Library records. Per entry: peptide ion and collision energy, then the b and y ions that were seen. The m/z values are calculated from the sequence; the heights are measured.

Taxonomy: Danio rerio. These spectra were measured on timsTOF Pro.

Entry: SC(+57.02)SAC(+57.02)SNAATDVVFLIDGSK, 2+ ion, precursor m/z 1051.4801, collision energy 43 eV
mz 1696.82; rel_int 5; ion y16
mz 1583.68; rel_int 3; ion b15
mz 1470.60; rel_int 12; ion b14
mz 1449.76; rel_int 7; ion y14
mz 1335.72; rel_int 10; ion y13
mz 1323.53; rel_int 10; ion b13
mz 1264.68; rel_int 24; ion y12
mz 1224.46; rel_int 2; ion b12
mz 1193.64; rel_int 3; ion y11
mz 1125.39; rel_int 2; ion b11
mz 1092.59; rel_int 2; ion y10
mz 1010.37; rel_int 14; ion b10
mz 977.57; rel_int 19; ion y9
mz 909.32; rel_int 19; ion b9
mz 878.50; rel_int 6; ion y8
mz 838.28; rel_int 10; ion b8
mz 779.43; rel_int 24; ion y7
mz 767.24; rel_int 12; ion b7
mz 653.20; rel_int 18; ion b6
mz 632.36; rel_int 27; ion y6
mz 566.17; rel_int 24; ion b5
mz 519.28; rel_int 100; ion y5
mz 406.19; rel_int 81; ion y4
mz 406.14; rel_int 27; ion b4
mz 335.10; rel_int 35; ion b3
mz 291.17; rel_int 30; ion y3
mz 248.07; rel_int 5; ion b2
mz 234.14; rel_int 9; ion y2

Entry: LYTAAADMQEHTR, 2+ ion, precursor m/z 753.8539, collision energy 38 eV
mz 1231.54; rel_int 25; ion b11
mz 1230.55; rel_int 23; ion y11
mz 1129.51; rel_int 18; ion y10
mz 1094.48; rel_int 14; ion b10
mz 1058.47; rel_int 40; ion y9
mz 987.43; rel_int 96; ion y8
mz 965.44; rel_int 7; ion b9
mz 916.39; rel_int 58; ion y7
mz 837.38; rel_int 28; ion b8
mz 801.37; rel_int 41; ion y6
mz 706.34; rel_int 25; ion b7
mz 670.33; rel_int 61; ion y5
mz 591.31; rel_int 21; ion b6
mz 542.27; rel_int 52; ion y4
mz 520.28; rel_int 61; ion b5
mz 449.24; rel_int 80; ion b4
mz 413.23; rel_int 33; ion y3
mz 378.20; rel_int 100; ion b3
mz 277.15; rel_int 58; ion b2
mz 276.17; rel_int 28; ion y2

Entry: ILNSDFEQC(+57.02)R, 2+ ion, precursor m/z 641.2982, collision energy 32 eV
mz 1168.51; rel_int 17; ion y9
mz 1055.42; rel_int 100; ion y8
mz 947.45; rel_int 12; ion b8
mz 941.38; rel_int 70; ion y7
mz 854.35; rel_int 55; ion y6
mz 819.39; rel_int 25; ion b7
mz 739.32; rel_int 55; ion y5
mz 690.35; rel_int 31; ion b6
mz 592.25; rel_int 48; ion y4
mz 543.28; rel_int 25; ion b5
mz 463.21; rel_int 55; ion y3
mz 428.25; rel_int 24; ion b4
mz 341.22; rel_int 44; ion b3
mz 335.15; rel_int 45; ion y2
mz 227.18; rel_int 24; ion b2

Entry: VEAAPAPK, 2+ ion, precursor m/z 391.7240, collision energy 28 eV
mz 683.37; rel_int 98; ion y7
mz 554.33; rel_int 85; ion y6
mz 483.29; rel_int 75; ion y5
mz 412.26; rel_int 60; ion y4
mz 315.20; rel_int 85; ion y3
mz 300.16; rel_int 100; ion b3
mz 244.17; rel_int 77; ion y2
mz 229.12; rel_int 79; ion b2

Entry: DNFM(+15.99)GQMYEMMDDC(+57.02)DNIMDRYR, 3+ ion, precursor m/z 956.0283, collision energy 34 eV
mz 1245.47; rel_int 27; ion y19(2+)
mz 1171.95; rel_int 43; ion y18(2+)
mz 1143.44; rel_int 12; ion y17(2+)
mz 1079.41; rel_int 23; ion y16(2+)
mz 1013.89; rel_int 32; ion y15(2+)
mz 932.36; rel_int 41; ion y14(2+)
mz 867.84; rel_int 21; ion y13(2+)
mz 840.30; rel_int 26; ion b7
mz 802.32; rel_int 44; ion y12(2+)
mz 736.80; rel_int 37; ion y11(2+)
mz 709.26; rel_int 19; ion b6
mz 679.28; rel_int 32; ion y10(2+)
mz 581.20; rel_int 20; ion b5
mz 524.18; rel_int 37; ion b4
mz 494.28; rel_int 8; ion y3
mz 484.24; rel_int 59; ion y7(2+)
mz 377.15; rel_int 24; ion b3
mz 370.68; rel_int 100; ion y5(2+)

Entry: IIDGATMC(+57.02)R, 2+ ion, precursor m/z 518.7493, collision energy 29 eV
mz 923.41; rel_int 10; ion y8
mz 810.32; rel_int 100; ion y7
mz 695.30; rel_int 39; ion y6
mz 638.27; rel_int 6; ion y5
mz 567.24; rel_int 13; ion y4
mz 470.26; rel_int 6; ion b5
mz 466.19; rel_int 10; ion y3
mz 399.22; rel_int 8; ion b4
mz 342.20; rel_int 12; ion b3
mz 335.15; rel_int 2; ion y2

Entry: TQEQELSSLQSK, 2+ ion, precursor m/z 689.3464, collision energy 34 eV
mz 1148.58; rel_int 40; ion y10
mz 1019.54; rel_int 50; ion y9
mz 891.48; rel_int 84; ion y8
mz 816.37; rel_int 43; ion b7
mz 762.44; rel_int 67; ion y7
mz 729.34; rel_int 12; ion b6
mz 649.35; rel_int 100; ion y6
mz 616.26; rel_int 12; ion b5
mz 562.32; rel_int 60; ion y5
mz 487.21; rel_int 28; ion b4
mz 475.29; rel_int 57; ion y4
mz 362.20; rel_int 45; ion y3
mz 359.16; rel_int 48; ion b3
mz 230.11; rel_int 47; ion b2

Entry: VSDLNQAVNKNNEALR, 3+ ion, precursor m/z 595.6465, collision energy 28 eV
mz 1057.57; rel_int 31; ion y9
mz 958.51; rel_int 10; ion y8
mz 843.43; rel_int 100; ion y15(2+)
mz 799.92; rel_int 82; ion y14(2+)
mz 742.40; rel_int 38; ion y13(2+)
mz 716.37; rel_int 40; ion y6
mz 685.86; rel_int 24; ion y12(2+)
mz 628.84; rel_int 52; ion y11(2+)
mz 602.33; rel_int 48; ion y5
mz 564.81; rel_int 54; ion y10(2+)
mz 535.29; rel_int 59; ion b10(2+)
mz 529.29; rel_int 47; ion y9(2+)
mz 488.28; rel_int 24; ion y4
mz 479.76; rel_int 29; ion y8(2+)
mz 422.74; rel_int 61; ion y7(2+)
mz 415.22; rel_int 27; ion b4
mz 359.24; rel_int 58; ion y3
mz 302.13; rel_int 45; ion b3

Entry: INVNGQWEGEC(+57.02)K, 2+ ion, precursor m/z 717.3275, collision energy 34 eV
mz 1206.52; rel_int 26; ion y10
mz 1107.45; rel_int 49; ion y9
mz 993.41; rel_int 14; ion y8
mz 936.39; rel_int 55; ion y7
mz 812.40; rel_int 27; ion b7
mz 808.33; rel_int 70; ion y6
mz 626.33; rel_int 47; ion b6
mz 622.25; rel_int 86; ion y5
mz 498.27; rel_int 57; ion b5
mz 493.21; rel_int 43; ion y4
mz 441.25; rel_int 25; ion b4
mz 436.19; rel_int 81; ion y3
mz 327.20; rel_int 100; ion b3
mz 307.14; rel_int 56; ion y2
mz 228.13; rel_int 97; ion b2

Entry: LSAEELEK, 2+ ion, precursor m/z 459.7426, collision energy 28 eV
mz 805.39; rel_int 100; ion y7
mz 718.36; rel_int 61; ion y6
mz 647.32; rel_int 82; ion y5
mz 530.25; rel_int 24; ion b5
mz 518.28; rel_int 76; ion y4
mz 401.20; rel_int 58; ion b4
mz 389.24; rel_int 48; ion y3
mz 276.16; rel_int 27; ion y2

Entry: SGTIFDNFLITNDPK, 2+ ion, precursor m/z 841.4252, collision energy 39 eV
mz 1323.66; rel_int 16; ion y11
mz 1209.61; rel_int 15; ion b11
mz 1176.59; rel_int 16; ion y10
mz 1108.57; rel_int 18; ion b10
mz 1061.56; rel_int 29; ion y9
mz 995.48; rel_int 6; ion b9
mz 947.52; rel_int 19; ion y8
mz 882.40; rel_int 11; ion b8
mz 800.45; rel_int 29; ion y7
mz 735.33; rel_int 6; ion b7
mz 687.37; rel_int 98; ion y6
mz 621.29; rel_int 32; ion b6
mz 574.28; rel_int 100; ion y5
mz 506.26; rel_int 15; ion b5
mz 473.24; rel_int 25; ion y4
mz 359.19; rel_int 26; ion y3
mz 246.11; rel_int 31; ion b3
mz 244.17; rel_int 20; ion y2

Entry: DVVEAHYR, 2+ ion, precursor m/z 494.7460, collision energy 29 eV
mz 774.39; rel_int 48; ion y6
mz 675.32; rel_int 100; ion y5
mz 651.31; rel_int 9; ion b6
mz 546.28; rel_int 99; ion y4
mz 514.25; rel_int 4; ion b5
mz 475.24; rel_int 38; ion y3
mz 443.21; rel_int 23; ion b4
mz 338.18; rel_int 12; ion y2
mz 314.17; rel_int 5; ion b3
mz 215.10; rel_int 3; ion b2